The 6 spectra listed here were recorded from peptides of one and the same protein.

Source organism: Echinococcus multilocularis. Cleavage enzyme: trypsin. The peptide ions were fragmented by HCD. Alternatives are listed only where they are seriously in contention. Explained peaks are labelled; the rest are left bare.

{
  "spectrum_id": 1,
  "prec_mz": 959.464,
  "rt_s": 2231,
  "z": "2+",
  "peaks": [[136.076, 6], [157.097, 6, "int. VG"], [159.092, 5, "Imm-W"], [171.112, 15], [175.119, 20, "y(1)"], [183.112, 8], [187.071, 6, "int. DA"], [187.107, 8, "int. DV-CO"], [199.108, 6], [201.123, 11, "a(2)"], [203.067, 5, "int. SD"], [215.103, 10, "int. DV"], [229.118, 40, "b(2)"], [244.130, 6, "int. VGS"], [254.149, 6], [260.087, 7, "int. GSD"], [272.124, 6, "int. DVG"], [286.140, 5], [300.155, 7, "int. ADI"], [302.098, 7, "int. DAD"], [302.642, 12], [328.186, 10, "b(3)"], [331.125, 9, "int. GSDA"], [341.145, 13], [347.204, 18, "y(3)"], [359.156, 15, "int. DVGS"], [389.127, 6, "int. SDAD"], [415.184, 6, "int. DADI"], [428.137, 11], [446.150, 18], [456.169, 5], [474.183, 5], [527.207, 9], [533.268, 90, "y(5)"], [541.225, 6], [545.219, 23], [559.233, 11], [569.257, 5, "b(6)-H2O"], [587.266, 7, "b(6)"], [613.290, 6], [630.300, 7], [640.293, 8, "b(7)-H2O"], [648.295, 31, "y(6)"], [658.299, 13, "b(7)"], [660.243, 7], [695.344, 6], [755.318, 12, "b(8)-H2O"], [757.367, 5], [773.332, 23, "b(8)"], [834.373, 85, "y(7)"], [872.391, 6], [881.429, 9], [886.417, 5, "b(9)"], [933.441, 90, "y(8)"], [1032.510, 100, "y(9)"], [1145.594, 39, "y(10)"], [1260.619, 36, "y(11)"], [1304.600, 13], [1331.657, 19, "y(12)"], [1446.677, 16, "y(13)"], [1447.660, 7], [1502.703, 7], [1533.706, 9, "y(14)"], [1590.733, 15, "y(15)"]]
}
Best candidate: IDVGSDADIVVWDGEATR, 99%

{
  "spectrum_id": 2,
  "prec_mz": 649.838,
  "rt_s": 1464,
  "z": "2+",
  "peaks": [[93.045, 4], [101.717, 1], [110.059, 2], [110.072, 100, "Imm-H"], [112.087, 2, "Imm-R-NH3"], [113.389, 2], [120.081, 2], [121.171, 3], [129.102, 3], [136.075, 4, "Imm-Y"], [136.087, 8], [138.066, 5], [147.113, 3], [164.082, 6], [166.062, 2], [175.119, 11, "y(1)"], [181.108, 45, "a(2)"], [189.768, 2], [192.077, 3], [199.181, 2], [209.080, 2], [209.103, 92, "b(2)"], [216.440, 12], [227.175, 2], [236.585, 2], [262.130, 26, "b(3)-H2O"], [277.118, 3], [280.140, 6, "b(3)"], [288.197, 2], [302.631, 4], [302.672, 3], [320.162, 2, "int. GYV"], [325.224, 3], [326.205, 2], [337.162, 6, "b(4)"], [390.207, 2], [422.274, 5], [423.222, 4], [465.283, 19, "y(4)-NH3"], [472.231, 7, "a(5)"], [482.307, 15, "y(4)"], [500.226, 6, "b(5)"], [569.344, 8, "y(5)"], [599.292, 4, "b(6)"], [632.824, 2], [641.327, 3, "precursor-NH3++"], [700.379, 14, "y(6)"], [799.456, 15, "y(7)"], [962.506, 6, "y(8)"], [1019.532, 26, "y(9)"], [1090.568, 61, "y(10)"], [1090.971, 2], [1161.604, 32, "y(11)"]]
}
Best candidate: HAAGYVMSPPLR, 99%

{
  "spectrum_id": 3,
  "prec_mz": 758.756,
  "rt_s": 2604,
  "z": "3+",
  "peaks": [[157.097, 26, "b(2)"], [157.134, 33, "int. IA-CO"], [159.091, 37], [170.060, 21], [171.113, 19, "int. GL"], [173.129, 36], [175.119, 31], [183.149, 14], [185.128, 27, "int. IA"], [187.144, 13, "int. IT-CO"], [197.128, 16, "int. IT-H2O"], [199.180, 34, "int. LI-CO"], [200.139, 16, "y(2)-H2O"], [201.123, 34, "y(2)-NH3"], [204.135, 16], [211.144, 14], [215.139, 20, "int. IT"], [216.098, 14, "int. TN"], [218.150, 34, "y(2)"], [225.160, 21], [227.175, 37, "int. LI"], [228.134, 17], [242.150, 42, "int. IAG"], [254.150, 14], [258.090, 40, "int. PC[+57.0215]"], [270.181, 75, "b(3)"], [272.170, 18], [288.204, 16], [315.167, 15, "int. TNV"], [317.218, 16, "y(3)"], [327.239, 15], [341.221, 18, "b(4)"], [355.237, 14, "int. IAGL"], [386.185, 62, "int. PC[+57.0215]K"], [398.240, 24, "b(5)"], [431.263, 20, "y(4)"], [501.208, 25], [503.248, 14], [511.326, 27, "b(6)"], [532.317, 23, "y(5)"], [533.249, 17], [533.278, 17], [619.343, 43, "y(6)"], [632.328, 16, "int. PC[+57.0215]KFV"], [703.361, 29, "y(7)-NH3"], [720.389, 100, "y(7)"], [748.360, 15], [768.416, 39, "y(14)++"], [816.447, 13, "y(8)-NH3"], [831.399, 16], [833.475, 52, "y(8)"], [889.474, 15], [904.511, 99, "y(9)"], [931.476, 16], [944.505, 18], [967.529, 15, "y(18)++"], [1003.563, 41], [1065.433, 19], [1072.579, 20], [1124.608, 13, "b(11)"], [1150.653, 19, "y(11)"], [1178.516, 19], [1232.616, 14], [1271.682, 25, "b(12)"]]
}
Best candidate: GVIAGLIDPC[+57.0215]KFVAITSTNVAK, 99%

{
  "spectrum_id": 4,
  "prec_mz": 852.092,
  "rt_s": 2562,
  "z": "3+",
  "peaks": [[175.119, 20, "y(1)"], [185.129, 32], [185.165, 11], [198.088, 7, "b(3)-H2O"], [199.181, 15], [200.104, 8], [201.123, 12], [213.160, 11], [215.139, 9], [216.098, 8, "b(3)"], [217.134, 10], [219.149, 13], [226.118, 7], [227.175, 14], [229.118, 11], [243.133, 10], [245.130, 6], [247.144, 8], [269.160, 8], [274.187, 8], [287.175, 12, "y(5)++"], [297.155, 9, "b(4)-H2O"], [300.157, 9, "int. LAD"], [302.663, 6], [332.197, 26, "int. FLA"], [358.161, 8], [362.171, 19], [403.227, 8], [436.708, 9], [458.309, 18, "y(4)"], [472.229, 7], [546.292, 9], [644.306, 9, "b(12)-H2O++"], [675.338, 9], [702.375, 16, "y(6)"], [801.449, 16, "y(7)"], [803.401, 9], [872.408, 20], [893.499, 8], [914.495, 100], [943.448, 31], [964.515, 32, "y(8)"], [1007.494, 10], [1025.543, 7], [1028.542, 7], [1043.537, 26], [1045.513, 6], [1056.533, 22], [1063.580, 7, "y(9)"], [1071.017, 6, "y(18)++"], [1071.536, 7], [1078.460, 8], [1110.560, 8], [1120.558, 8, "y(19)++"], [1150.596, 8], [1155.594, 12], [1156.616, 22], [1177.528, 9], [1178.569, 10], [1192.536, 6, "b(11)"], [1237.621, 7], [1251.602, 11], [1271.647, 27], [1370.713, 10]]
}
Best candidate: GGTVVNDDRMFLADVYVEDGIIR, 99%

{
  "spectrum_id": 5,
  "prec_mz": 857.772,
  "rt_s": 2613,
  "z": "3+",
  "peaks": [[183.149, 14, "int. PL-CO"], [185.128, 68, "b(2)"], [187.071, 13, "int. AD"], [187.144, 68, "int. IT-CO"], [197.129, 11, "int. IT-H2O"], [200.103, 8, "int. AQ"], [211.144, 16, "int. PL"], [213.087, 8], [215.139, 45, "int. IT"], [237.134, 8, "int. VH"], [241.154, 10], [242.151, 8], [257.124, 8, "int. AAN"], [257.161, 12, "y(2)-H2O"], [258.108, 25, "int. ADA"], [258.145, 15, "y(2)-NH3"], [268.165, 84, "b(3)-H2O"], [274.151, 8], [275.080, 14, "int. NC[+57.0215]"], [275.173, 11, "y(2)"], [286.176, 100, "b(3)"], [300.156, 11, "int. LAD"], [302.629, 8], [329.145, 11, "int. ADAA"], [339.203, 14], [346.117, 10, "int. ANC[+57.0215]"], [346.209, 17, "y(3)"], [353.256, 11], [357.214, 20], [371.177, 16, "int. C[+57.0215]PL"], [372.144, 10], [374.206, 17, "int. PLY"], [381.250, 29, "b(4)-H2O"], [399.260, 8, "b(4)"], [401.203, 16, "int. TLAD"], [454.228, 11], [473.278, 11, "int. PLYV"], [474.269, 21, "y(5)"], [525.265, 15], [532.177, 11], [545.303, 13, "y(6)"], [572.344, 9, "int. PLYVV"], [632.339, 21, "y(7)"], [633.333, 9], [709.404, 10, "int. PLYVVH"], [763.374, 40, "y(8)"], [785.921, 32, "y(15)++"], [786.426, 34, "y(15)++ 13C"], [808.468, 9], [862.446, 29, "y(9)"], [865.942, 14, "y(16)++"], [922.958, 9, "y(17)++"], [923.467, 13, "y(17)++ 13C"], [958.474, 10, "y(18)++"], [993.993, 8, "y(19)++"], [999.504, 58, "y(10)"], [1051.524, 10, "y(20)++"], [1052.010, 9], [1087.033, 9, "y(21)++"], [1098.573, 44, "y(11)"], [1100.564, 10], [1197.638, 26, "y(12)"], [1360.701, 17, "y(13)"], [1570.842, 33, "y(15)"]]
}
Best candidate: AITLADAANC[+57.0215]PLYVVHVMSAGAAQK, 99%

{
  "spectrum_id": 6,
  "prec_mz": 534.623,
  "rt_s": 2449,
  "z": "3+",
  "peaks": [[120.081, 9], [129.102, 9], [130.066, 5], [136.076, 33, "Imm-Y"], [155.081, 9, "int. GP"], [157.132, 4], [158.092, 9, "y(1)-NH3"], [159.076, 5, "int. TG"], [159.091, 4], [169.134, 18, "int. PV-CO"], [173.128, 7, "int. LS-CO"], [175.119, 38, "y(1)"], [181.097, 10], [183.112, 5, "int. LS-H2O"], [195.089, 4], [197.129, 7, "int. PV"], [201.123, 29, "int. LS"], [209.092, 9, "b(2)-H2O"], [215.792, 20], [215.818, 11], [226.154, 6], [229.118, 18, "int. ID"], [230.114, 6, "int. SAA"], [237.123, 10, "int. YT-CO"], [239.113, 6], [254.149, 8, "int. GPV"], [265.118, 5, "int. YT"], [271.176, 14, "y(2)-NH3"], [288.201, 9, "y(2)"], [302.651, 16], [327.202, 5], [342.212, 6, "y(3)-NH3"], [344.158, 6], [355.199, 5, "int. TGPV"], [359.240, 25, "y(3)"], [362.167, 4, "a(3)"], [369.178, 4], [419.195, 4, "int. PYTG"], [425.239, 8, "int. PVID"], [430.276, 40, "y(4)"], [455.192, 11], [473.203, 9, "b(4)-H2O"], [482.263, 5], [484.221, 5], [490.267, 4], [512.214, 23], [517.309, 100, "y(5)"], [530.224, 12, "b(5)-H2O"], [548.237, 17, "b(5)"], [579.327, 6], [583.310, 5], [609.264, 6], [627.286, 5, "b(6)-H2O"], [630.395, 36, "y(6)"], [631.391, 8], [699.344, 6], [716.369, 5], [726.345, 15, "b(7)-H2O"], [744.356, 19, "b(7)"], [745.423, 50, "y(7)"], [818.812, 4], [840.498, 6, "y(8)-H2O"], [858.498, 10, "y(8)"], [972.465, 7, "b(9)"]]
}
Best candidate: EPYTGPVIDLSAALR, 99%

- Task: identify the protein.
  dihydropyrimidinase (EmuJ_000953400, A0A068YBB3).

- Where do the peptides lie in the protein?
  GGTVVNDDRMFLADVYVEDGIIR (28-50), AITLADAANCPLYVVHVMSAGAAQK (246-270), HAAGYVMSPPLR (304-315), GVIAGLIDPCKFVAITSTNVAK (375-396), IDVGSDADIVVWDGEATR (407-424), EPYTGPVIDLSAALR (504-518).

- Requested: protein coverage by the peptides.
  115 of 594 residues, which is 19%.